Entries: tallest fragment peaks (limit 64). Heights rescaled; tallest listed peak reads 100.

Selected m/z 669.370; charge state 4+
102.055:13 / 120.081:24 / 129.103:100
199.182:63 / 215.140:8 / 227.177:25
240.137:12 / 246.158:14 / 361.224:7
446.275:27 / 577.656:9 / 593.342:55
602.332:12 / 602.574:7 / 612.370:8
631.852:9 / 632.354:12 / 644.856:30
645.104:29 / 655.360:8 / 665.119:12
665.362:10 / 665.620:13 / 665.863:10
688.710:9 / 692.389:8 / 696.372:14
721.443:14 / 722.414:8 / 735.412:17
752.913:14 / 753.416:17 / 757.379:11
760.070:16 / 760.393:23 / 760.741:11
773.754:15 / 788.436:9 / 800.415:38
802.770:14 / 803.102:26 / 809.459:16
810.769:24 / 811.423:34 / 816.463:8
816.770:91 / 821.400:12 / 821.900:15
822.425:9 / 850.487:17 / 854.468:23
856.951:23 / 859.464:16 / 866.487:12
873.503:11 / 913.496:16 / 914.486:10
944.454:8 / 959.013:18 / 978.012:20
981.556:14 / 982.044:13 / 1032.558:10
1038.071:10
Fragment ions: 246.16 (y2), 788.44 (y7), 859.46 (y8), 631.85 (y12²⁺), 696.37 (y13²⁺), 752.91 (y14²⁺), 809.46 (y15²⁺), 873.50 (y16²⁺), 981.56 (y18²⁺), 1038.07 (y19²⁺), 692.39 (y19³⁺), 735.41 (y20³⁺), 773.75 (y21³⁺), 816.77 (y22³⁺), 854.47 (y23³⁺), 227.18 (b2), 800.42 (b7), 199.18 (a2), 665.12 (p-NH3⁴⁺), 102.06 (imm(E)), 120.08 (imm(F)), 632.35 (y12²⁺ iso1), 753.42 (y14²⁺ iso1)
Interpretation: LIEDELSEKILEGAFKAGDKIEAR
Probability: 0.99
Modified residues: none
Formula: C118H196N30O40
Theoretical neutral mass: 2673.4225 Da
Backbone bonds with an ion: 15 of 23
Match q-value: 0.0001
Protein match: ATP-dependent Clp protease ATP-binding subunit signature (DEACI_0692, A0A8S0VVS2)
Position in protein: 781-804
Organism: Acididesulfobacillus acetoxydans
Measured neutral mass: 2673.451 Da
Probably mixed in: VGLKDVFGESGRPQELLEKFGLTR, 4+, precursor 669.62. Ions: 446.28 (y4), 593.34 (y5), 721.44 (y6), 816.46 (b8), 850.49 (y7)

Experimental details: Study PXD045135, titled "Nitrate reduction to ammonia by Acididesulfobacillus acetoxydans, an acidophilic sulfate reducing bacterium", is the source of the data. The material is from Acididesulfobacillus acetoxydans. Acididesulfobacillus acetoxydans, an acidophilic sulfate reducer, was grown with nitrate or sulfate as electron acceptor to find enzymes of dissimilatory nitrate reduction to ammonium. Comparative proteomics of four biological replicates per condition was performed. Protease for the digest: trypsin. The measurements used Orbitrap Exploris 480 as the mass spectrometer and HCD for fragmentation.